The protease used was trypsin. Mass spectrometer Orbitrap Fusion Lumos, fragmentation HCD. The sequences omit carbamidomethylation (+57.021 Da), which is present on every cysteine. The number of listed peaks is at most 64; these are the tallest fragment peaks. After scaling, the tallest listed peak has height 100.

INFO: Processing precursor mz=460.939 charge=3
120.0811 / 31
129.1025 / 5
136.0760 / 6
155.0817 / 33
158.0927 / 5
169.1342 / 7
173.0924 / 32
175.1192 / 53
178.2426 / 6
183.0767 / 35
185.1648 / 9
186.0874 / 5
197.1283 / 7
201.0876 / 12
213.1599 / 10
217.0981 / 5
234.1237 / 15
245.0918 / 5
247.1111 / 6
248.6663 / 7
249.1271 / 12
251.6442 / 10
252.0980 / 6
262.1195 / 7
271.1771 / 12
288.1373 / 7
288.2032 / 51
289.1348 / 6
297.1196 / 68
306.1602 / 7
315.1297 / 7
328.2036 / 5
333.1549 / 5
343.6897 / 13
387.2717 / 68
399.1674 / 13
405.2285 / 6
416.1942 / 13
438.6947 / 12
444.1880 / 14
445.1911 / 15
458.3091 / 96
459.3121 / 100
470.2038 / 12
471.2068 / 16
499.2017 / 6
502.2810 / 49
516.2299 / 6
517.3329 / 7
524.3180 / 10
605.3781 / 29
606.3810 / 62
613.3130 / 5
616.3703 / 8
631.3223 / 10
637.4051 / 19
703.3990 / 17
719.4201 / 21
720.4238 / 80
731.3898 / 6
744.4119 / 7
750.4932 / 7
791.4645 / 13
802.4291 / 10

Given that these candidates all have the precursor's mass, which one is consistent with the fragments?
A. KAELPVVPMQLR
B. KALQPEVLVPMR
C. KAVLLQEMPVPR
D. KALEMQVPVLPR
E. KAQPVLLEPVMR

Candidate E.

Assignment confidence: almost certain, 99%
Peak identities: [(158.0927, "y1-NH3"), (175.1192, "y1"), (251.6442, "y4++"), (289.1348, "y2-NH3"), (306.1602, "y2"), (405.2285, "y3"), (502.2810, "y4"), (524.3180, "b5"), (613.3130, "y5-H2O"), (631.3223, "y5"), (637.4051, "b6"), (744.4119, "y6"), (750.4932, "b7")]
Probably mixed in: EANFAVLR, 2+, precursor 460.25. Ions: b2 201.0876, y2 288.2032, b3 315.1297, y3 387.2717, y4 458.3091, y5 605.3781, y6 719.4201